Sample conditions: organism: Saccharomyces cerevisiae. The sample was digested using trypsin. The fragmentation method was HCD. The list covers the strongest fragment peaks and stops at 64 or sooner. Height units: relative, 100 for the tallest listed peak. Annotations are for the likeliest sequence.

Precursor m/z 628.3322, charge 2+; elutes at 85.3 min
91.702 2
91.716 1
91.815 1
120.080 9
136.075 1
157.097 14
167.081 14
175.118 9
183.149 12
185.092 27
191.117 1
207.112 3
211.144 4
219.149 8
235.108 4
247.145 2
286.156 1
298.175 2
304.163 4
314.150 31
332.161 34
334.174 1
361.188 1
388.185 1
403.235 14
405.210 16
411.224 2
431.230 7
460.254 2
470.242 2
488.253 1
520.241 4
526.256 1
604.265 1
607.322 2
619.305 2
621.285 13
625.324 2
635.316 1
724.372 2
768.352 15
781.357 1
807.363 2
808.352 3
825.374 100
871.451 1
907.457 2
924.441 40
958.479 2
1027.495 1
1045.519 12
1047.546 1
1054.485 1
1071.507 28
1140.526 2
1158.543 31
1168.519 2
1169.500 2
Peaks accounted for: 120.08 -> imm(F) | 136.08 -> imm(Y) | 183.15 -> a2 | 211.14 -> b2 | 298.18 -> b3 | 304.16 -> y5-H2O++ | 411.22 -> y3 | 526.26 -> y4 | 625.32 -> y5 | 871.45 -> y7 | 958.48 -> y8 | 1027.50 -> y9-H2O | 1045.52 -> y9
Putative peptide: PISSFVVDTYK
Assignment confidence: fair, 80%
Observed mass: 1254.650 Da